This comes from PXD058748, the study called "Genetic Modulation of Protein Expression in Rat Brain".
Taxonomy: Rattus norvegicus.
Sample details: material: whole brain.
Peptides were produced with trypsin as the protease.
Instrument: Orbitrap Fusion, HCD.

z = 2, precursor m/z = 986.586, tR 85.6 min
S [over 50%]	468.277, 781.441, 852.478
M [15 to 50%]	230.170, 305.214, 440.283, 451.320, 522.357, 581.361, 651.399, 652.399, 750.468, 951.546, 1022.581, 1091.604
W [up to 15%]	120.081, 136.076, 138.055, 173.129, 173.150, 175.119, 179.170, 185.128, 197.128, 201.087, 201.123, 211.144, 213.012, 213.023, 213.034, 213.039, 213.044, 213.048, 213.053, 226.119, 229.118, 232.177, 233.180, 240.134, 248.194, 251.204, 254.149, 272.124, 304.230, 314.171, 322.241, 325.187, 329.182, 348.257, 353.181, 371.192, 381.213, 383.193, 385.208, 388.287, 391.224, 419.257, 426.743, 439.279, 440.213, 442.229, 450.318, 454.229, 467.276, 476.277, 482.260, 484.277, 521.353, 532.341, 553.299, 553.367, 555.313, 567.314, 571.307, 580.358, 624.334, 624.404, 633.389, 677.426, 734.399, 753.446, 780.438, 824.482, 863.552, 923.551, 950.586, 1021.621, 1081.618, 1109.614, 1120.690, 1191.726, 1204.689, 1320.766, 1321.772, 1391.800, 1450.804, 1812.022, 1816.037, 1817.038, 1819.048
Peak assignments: 451.320 [y1]; 522.357 [y2]; 651.399 [y3]; 750.468 [y4]; 863.552 [y5]; 950.586 [y6]; 1021.621 [y7]; 1120.690 [y8]; 1191.726 [y9]; 1320.766 [y10]; 1391.800 [y11]; 468.277 [b1]; 581.361 [b2]; 652.399 [b3]; 781.441 [b4]; 852.478 [b5]; 951.546 [b6]; 1022.581 [b7]; 1109.614 [b8]; 1321.772 [b10]; 1450.804 [b11]; 633.389 [y3-18]; 1091.604 [b8-18]; 1204.689 [b9-18]; 440.283 [a1]; 553.367 [a2]; 624.404 [a3]; 753.446 [a4]; 824.482 [a5]; 923.551 [a6]; 1081.618 [a8]; 173.129 [int. SI-28]; 185.128 [int. IA]; 201.087 [int. AE]; 201.123 [int. SI]; 229.118 [int. VE]; 272.124 [int. AEA]; 314.171 [int. IAE]; 329.182 [int. AVAS]; 371.192 [int. AEAV]; 385.208 [int. IAEA]; 136.076 [imm. Y]; 305.214 [tag ion]
Likeliest peptide: (tmtpro)-YIAEAVASIVEAK(tmtpro) (99%)
Modifications: a TMTpro tag on the N-terminus and a TMTpro tag on K13 | Theoretical neutral mass: 1971.1538 Da | Intensity explained: 82% | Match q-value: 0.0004 | Protein match: UPF2, regulator of nonsense mediated mRNA decay (Upf2, A0ABK0L3P4) | Location: 208-220